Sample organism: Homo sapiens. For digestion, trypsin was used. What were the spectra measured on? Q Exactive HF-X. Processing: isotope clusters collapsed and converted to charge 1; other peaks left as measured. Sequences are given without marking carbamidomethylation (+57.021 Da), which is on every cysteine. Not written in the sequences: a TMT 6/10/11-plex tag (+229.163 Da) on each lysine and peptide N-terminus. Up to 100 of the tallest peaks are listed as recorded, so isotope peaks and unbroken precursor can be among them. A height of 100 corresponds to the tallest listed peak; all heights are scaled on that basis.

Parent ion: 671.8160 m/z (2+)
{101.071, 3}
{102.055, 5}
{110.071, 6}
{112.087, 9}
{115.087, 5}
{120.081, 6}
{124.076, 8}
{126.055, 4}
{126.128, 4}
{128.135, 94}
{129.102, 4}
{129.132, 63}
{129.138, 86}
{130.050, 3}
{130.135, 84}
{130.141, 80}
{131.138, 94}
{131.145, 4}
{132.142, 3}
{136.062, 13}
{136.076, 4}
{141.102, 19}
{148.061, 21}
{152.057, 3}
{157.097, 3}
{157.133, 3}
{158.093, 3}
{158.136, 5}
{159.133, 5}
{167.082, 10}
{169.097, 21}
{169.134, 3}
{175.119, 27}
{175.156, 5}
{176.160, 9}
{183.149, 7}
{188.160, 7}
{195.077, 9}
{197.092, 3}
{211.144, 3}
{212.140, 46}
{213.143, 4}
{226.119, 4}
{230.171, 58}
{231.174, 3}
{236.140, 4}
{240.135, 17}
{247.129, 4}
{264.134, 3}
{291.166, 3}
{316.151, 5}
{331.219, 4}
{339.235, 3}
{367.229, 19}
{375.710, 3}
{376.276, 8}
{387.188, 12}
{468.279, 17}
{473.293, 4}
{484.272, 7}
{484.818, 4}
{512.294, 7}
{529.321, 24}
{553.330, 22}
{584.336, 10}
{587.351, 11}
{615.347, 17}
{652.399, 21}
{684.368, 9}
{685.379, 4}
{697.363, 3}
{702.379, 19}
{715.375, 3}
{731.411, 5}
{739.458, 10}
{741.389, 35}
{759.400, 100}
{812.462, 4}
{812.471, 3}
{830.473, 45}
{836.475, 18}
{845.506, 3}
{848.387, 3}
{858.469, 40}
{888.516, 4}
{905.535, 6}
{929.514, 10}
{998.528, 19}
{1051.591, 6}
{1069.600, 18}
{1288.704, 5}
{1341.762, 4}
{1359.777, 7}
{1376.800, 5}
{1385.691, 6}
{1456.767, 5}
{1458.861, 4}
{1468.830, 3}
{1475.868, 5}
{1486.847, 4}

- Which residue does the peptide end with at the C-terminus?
  Glutamate, i.e. E.

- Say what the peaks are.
  148.061 is y1 +E; 247.129 is y2 +V; 367.229 is b1 +H; 468.279 is b2 +T; 615.347 is b3 +F; 702.379 is b4 +S; 759.400 is b5 +G; 858.469 is b6 +V; 929.514 is b7 +A; 130.050 is y1-H2O; 316.151 is y3-H3PO4; 387.188 is y4-H3PO4; 684.368 is b4-H2O; 741.389 is b5-H2O; 998.528 is b8-H3PO4; 339.235 is a1; 587.351 is a3; 830.473 is a6; 102.055 is E immonium; 110.071 is H immonium; 120.081 is F immonium; 230.171 is whole tag; 126.128 is reporter; 128.135 is reporter; 129.132 is reporter; 129.138 is reporter; 130.135 is reporter; 130.141 is reporter; 131.138 is reporter; 131.145 is reporter; 132.142 is reporter+i; 231.174 is whole tag+i

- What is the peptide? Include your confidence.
  HTFSGVAS(ph)VE (99%)

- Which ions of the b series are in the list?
  b1, b2, b3, b4, b5, b6 and b7.

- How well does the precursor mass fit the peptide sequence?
  The computed m/z is 671.8157; the error is therefore +0.4 ppm.